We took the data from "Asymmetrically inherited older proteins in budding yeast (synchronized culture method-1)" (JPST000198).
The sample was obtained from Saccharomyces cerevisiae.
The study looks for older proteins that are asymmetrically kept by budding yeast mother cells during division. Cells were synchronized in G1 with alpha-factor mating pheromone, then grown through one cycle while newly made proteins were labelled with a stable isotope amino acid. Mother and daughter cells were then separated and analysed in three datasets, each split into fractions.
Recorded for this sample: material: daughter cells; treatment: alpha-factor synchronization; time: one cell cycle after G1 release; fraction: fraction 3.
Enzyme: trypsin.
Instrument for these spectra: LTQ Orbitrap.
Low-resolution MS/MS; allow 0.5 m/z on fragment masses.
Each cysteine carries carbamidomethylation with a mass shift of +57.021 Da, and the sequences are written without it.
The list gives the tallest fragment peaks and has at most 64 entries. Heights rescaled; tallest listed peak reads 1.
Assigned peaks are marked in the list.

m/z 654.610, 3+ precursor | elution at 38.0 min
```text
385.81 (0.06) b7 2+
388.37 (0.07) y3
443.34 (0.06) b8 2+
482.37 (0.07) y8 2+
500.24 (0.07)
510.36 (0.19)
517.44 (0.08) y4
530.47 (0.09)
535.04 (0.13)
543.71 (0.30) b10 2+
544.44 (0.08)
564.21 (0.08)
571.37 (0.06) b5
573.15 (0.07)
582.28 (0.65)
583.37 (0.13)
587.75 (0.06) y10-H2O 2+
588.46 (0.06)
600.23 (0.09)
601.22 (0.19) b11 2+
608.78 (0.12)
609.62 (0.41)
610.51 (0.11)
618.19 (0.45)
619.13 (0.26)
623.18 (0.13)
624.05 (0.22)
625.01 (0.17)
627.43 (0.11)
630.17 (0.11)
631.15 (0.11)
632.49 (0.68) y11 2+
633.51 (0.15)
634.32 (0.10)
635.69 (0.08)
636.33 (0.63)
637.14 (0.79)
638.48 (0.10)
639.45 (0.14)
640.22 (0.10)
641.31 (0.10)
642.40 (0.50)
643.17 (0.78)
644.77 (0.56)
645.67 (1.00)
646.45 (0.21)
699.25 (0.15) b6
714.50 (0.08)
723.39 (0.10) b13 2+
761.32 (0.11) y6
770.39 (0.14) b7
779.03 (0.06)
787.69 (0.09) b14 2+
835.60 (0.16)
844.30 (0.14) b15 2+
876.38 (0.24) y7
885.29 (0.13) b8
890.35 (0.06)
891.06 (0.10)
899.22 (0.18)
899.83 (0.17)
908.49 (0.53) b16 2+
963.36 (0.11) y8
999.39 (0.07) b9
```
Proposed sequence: HNMSTQADNSDDEELQK
Match confidence: very high, 99%
Theoretical neutral mass: 1960.8069 Da; Backbone bonds with an ion: 11 of 16; Source protein: Class E vacuolar protein-sorting machinery protein HSE1 (HSE1, P38753); Position in protein: 153-169; Species: Saccharomyces cerevisiae; Measured neutral mass: 1960.808 Da